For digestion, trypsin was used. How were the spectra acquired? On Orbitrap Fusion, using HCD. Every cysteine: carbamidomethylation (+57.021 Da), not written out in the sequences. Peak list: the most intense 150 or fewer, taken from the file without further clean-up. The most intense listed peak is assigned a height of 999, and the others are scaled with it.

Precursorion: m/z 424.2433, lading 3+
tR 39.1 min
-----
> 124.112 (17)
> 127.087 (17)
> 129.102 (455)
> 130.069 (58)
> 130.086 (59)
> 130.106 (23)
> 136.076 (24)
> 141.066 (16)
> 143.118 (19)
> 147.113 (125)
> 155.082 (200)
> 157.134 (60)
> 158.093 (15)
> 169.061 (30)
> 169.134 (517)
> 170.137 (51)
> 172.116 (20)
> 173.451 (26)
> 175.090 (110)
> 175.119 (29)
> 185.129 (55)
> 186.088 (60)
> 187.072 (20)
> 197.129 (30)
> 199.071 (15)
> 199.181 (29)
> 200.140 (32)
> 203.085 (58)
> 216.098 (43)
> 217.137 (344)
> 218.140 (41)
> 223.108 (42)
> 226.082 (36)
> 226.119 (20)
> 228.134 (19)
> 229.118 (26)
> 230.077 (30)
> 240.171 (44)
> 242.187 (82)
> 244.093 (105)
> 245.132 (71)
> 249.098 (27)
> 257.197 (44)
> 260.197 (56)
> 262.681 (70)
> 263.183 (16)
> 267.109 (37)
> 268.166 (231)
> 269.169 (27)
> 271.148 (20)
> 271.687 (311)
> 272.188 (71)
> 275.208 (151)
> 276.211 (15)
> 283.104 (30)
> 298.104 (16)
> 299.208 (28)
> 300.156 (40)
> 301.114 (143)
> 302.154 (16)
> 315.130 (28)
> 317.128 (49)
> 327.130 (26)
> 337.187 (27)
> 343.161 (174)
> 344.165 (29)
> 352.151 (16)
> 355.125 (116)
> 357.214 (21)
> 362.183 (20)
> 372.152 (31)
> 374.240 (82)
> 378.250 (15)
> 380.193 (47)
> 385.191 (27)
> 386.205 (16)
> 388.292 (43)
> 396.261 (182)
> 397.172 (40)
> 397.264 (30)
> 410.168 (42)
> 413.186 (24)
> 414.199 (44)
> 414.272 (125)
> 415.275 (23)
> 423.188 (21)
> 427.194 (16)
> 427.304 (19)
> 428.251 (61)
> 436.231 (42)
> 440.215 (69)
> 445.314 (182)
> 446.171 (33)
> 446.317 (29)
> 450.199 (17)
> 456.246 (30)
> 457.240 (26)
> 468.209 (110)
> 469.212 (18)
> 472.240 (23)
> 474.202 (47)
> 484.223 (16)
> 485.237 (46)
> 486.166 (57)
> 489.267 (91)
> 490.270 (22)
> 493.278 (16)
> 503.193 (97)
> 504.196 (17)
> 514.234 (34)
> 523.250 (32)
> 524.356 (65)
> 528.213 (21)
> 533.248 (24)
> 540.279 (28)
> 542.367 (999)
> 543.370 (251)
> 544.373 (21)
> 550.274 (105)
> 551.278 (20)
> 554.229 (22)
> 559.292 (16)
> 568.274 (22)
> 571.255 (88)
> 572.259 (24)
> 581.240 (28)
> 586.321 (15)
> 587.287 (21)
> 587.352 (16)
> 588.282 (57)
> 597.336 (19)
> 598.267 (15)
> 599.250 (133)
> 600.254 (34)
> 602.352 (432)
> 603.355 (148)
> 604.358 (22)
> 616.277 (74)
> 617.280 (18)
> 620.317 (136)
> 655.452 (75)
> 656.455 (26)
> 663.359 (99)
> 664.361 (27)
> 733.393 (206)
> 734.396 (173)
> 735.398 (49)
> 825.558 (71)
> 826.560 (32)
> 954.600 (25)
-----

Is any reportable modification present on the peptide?
No, none.

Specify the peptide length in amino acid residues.
Length: 12 residues.

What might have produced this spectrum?
MANEGLIPGLKK (99%)

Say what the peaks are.
542.37 y5, 129.10 y1-H2O, 271.69 y5(2+), 543.37 y5+i, 268.17 int. IPG, 396.26 int. PGLK, 445.31 y4, 275.21 y2, 301.11 int. NEG, 599.25 b6-NH3, 147.11 y1, 175.09 a2, 503.19 b5, 655.45 y6, 616.28 b6, 825.56 y8, 272.19 y5(2+)+i, 130.09 y1-NH3, 203.09 b2, 588.28 a6, 486.17 b5-NH3, 317.13 b3, 257.20 y2-H2O, 414.20 int. NEGL, 388.29 y3, 300.16 int. EGL, 600.25 b6-NH3+i, 446.17 b4, 826.56 y8+i, 372.15 int. ANEG, 283.10 int. NEG-H2O, 397.26 int. PGLK+i, 446.32 y4+i, 315.13 int. ANE, 299.21 int. GLK, 269.17 int. IPG+i, 656.46 y6+i, 954.60 y9, 130.11 y1-H2O+i, 544.37 y5+2i, 427.30 y4-H2O, 617.28 b6+i, 504.20 b5+i, 598.27 b6-H2O, 276.21 y2+i
Likely also present: EHIIQITNKPSFGGR/4 at m/z 424.98, with 175.12 y1, 267.11 b2, 380.19 b3, 436.23 y4, 493.28 b4, 620.32 y6